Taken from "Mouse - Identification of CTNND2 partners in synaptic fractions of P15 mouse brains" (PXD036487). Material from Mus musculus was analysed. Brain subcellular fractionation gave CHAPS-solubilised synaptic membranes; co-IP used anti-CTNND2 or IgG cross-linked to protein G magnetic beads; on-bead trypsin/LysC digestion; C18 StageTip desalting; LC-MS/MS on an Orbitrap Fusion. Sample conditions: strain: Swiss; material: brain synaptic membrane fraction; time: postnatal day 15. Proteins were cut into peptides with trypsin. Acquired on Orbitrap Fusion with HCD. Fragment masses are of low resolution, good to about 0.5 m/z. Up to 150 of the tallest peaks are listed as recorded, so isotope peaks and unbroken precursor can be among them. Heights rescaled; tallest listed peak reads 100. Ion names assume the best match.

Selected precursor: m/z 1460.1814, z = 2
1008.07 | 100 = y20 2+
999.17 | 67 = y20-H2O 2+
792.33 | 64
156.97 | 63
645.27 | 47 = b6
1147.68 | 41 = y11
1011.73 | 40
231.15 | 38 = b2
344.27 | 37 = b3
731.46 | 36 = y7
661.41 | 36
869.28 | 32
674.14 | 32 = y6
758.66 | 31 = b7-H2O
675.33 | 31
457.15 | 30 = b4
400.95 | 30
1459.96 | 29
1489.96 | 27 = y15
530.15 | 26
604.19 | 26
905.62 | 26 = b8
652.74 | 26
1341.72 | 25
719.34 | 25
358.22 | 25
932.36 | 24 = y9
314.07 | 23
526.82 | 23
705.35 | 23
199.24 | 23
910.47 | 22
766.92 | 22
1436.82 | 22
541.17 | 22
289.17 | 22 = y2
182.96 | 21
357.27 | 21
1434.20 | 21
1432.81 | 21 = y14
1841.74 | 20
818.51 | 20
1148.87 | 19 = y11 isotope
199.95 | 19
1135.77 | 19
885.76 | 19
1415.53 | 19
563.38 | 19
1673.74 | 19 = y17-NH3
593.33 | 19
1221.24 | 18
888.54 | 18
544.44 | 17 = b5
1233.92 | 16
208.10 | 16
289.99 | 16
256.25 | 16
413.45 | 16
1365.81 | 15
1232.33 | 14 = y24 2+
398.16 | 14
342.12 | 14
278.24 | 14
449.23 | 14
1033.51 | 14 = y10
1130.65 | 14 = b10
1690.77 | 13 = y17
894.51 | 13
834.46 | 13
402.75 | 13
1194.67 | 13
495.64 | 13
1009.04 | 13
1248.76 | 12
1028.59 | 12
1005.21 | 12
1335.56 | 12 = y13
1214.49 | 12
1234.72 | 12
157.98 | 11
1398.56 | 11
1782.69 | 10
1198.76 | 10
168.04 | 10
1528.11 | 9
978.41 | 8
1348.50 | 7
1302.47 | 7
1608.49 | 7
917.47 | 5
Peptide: VMIISTMEPQVSNGPTSNTSNGPSSNNR
Match confidence: 99%
Other contenders: none
Molecular formula: C117H195N37O46S2 | Mass error: -0.5 ppm | Intensity explained: 35% | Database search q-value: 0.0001 | Source protein: Isoform 3 of ELAV-like protein 4 (Elavl4, Q61701-4) | Residues: 2-29 | Taxon: Mus musculus